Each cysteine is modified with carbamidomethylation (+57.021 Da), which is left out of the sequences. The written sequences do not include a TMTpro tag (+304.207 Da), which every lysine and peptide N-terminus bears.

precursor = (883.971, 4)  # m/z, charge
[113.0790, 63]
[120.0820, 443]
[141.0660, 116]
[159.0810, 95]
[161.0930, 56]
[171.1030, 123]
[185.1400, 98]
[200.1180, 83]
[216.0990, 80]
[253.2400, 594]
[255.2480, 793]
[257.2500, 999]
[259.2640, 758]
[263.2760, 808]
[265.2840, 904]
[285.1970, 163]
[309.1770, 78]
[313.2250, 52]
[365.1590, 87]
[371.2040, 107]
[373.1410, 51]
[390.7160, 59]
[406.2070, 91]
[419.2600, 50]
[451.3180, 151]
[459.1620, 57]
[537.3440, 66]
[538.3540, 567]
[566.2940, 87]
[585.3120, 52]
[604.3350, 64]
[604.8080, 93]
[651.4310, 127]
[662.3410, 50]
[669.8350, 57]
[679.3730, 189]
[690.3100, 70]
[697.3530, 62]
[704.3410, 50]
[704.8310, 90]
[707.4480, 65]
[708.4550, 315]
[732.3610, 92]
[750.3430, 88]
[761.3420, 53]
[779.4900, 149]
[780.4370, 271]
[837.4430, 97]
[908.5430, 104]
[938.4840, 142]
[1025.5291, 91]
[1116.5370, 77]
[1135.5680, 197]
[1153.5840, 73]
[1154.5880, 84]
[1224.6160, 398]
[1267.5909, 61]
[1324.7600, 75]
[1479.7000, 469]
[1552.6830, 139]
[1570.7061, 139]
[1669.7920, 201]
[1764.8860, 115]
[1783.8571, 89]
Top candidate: M[Oxidation]NITKGGLVLFSANSNSSCM[Oxidation]ELSK - 0.90
PTMs: oxidation on M1 and oxidation on M20
Elemental formula: C132[13C]21H257N33[15N]6O48S3
Cleavages seen: 6 of 23
Measured neutral mass: 3531.855 Da
Fragment matches:
120.0820  F immonium
451.3180  y1
538.3540  y2
566.2940  b2
651.4310  y3
662.3410  b3-17
679.3730  b3
780.4370  b4

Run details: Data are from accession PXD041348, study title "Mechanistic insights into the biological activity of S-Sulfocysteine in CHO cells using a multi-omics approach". Sample source (organism): Cricetulus griseus. Sample conditions: run type: fraction series; strain: CHO-K1 GS; material: cells; extract: tryptic peptides, high pH reversed-phase fraction; fraction: fraction 3. Cleavage enzyme: trypsin. Spectrometer: timsTOF Pro.